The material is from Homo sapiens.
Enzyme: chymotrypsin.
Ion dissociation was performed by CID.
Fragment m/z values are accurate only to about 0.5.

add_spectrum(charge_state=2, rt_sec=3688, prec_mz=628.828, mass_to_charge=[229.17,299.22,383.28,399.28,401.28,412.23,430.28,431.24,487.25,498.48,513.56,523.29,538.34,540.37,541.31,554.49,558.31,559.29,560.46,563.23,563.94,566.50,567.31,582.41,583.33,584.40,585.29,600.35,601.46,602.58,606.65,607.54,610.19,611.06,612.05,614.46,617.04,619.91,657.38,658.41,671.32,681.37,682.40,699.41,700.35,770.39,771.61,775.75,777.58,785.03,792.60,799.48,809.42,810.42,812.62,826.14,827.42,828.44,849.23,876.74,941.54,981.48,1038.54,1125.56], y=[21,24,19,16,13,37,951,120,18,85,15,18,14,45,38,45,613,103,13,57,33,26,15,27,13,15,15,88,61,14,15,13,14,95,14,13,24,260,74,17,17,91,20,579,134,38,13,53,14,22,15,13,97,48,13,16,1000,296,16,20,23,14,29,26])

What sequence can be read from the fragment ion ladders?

The precursor m/z of 628.828 at charge 2+ translates to a neutral mass of 1255.641 Da.

The y series is read from the C-terminus and starts from water plus a proton (19.018):
y ion 430.28: +411.26 = an unassigned stretch
y ion 558.31: +128.03 = K/Q
y ion 657.38: +99.07 = V
y ion 770.39: +113.01 = L/I
y ion 941.54: +171.15 = possibly G + N
Delta (MH+ - last y): 315.11 = possibly E + W

Series: b; read from: N-terminus; start: a proton (1.007):
b2 229.17: +228.16 = possibly D + L/I, or E + V, or M + P, or N + N
b ion 600.35: +371.18 = an unassigned stretch
b ion 699.41: +99.06 = V
b ion 1038.54: +339.13 = an unassigned stretch
b ion 1125.56: +87.02 = S
The whole peptide (MH+ - H2O) lies 113.08 above the last b ion, matching L/I

Between the cleavages of b 229.17 and y 941.54, by the precursor mass: 86.95 = S
Between the cleavages of b 1038.54 and y 430.28, by the precursor mass: 211.16 = possibly N + P

Combined: {228.16}S{171.15}LV(K/Q){211.16}SL. These steps give only the mass of each gap. L stands for leucine or isoleucine, which have the same mass.

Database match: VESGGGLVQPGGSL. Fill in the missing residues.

228.16 = VE (calculated 228.111)
171.15 = GGG (calculated 171.064)
211.16 = PGG (calculated 211.096)
The peptide's calculated mass is 1255.641 Da.

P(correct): 0.99
Marked peaks:
mz,ion
229.17,b2
430.28,y5
431.24,y5 M+1
540.37,y6-H2O
558.31,y6
559.29,y6 M+1
582.41,b7-H2O
583.33,b7-H2O M+1
600.35,b7
619.91,precursor-H2O^2
657.38,y7
658.41,y7 M+1
681.37,b8-H2O
682.40,b8-H2O M+1
699.41,b8
700.35,b8 M+1
770.39,y8
809.42,b9-H2O
827.42,y9 or b9
941.54,y11
1038.54,b12
1125.56,b13